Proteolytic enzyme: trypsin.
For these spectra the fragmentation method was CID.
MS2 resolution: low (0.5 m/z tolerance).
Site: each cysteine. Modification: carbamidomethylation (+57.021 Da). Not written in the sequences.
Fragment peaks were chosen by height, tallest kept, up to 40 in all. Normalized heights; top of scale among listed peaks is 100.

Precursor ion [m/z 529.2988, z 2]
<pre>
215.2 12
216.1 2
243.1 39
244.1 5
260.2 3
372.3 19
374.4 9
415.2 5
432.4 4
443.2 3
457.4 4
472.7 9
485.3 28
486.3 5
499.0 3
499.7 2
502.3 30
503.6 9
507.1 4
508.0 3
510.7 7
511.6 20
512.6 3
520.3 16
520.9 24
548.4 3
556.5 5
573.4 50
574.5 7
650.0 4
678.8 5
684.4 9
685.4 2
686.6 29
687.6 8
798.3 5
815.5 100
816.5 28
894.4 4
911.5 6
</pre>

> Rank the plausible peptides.
IEEIAQNLK
P(correct): 99%

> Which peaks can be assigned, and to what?
- 215.2: a2
- 243.1: b2
- 260.2: y2
- 372.3: b3
- 374.4: y3
- 472.7: y8++
- 485.3: b4
- 486.3: b4 M+1
- 502.3: y4
- 520.3: precursor-H2O++
- 573.4: y5
- 574.5: y5 M+1
- 684.4: b6
- 685.4: b6 M+1
- 686.6: y6
- 687.6: y6 M+1
- 815.5: y7
- 816.5: y7 M+1
- 894.4: b8-NH3
- 911.5: b8